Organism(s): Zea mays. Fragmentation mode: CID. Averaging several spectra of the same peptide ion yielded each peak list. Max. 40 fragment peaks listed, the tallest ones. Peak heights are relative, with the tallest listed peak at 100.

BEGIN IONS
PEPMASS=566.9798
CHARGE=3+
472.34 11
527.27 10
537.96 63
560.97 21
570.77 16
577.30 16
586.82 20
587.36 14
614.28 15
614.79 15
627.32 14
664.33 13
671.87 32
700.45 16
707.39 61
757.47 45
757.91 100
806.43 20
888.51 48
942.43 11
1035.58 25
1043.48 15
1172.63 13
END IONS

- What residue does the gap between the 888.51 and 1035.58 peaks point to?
  For a gap of 147.07, the match is phenylalanine (F), with residue mass 147.07.

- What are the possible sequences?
  SPTAVAHFMGLDVLIK
Conf.: 99%

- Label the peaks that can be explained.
  y4 at 472.34, b6 at 527.27, y15(3+) at 537.96, parent-H2O(3+) at 560.97, int PTAVAH at 577.30, y10(2+) at 586.82, y5 at 587.36, b12(2+) at 614.28, b12(2+)+i at 614.79, b7 at 664.33, y12(2+) at 671.87, y6 at 700.45, y13(2+) at 707.39, y7 at 757.47, y14(2+) at 757.91, y15(2+) at 806.43, y8 at 888.51, b9 at 942.43, y9 at 1035.58, y10 at 1172.63